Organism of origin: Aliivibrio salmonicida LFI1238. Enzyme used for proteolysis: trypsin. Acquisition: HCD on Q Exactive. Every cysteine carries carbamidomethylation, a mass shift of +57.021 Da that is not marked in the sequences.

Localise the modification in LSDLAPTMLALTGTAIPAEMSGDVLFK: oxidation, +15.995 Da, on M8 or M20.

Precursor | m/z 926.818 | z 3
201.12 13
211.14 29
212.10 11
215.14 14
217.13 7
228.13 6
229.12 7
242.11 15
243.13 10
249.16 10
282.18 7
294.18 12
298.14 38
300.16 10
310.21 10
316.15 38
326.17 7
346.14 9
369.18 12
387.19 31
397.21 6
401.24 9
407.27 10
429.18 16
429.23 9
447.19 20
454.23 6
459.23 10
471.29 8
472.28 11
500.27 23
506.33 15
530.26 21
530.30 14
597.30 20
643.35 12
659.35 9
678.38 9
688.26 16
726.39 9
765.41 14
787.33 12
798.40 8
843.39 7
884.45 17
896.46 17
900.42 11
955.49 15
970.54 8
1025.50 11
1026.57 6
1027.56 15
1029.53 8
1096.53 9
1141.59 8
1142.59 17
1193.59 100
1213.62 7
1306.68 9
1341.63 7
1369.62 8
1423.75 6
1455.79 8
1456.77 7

Answer: M8 (LSDLAPTM[Oxidation]LALTGTAIPAEMSGDVLFK). Looking at y11++ at 597.30, y8 at 896.46 and y11 at 1193.59, the match is with M8, not with M20.

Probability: 0.99
What each peak is: y11 1193.59 | b3-H2O 298.14 | b3 316.15 | int. SDLA 387.19 | int. IP 211.14 | b5 500.27 | int. PTM[Oxidation]LA 530.26 | y11++ 597.30 | y8 896.46 | int. PAEM 429.18 | y4 506.33 | y7 765.41 | int. LT 215.14 | b2 201.12 | y2 294.18 | int. PTM[Oxidation]LAL 643.35 | a5 472.28 | y9 1025.50 | y3 407.27 | int. PTM[Oxidation]L 459.23 | int. DLA 300.16 | int. PTM[Oxidation] 346.14 | y6 678.38 | y10 1096.53 | y12 1306.68 | a4 401.24 | b4 429.23 | b10 1029.53 | int. LAP 282.18 | int. DL 229.12 | int. DLAP 397.21